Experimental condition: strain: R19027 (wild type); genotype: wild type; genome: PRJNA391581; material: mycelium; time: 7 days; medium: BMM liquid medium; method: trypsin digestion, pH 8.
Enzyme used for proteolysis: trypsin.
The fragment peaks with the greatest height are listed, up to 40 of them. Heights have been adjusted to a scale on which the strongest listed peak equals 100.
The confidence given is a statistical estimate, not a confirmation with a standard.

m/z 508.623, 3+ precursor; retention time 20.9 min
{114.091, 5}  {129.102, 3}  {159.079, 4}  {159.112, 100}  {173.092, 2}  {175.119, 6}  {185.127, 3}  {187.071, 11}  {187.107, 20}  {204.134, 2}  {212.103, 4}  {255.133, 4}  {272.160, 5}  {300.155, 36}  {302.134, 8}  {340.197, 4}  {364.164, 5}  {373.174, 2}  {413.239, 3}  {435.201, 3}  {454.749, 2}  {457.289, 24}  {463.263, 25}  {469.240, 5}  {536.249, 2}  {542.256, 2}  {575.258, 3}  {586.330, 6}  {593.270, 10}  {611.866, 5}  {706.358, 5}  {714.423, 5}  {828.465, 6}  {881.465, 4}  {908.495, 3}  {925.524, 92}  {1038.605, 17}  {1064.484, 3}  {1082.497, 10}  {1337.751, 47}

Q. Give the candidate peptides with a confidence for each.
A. SVDALLPNKEPGKR
Confidence: very high

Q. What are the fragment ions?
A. y1+ 175.119, y4+ 457.289, y5+ 586.330, y6+ 714.423, y7+ 828.465, y8+ 925.524, y8++ 463.263, y9+ 1038.605, y11++ 611.866, y12+ 1337.751, b2+ 187.107, b3+ 302.134, b4+ 373.174, y8-NH3+ 908.495, y8-NH3++ 454.749, a2+ 159.112, AL internal 185.127, DA internal 187.071, PN internal 212.103, DAL internal 300.155, PNK internal 340.197, DALL internal 413.239, PNKE internal 469.240
Probable second peptide in the scan: TAVHHYTGTNIELGTAC(+57.02)GK [z=4] - b2+ 173.092, y2+ 204.134, b3+ 272.160, y3+ 364.164, y4+ 435.201, y5+ 536.249, y6+ 593.270, y7+ 706.358, b10+ 1082.497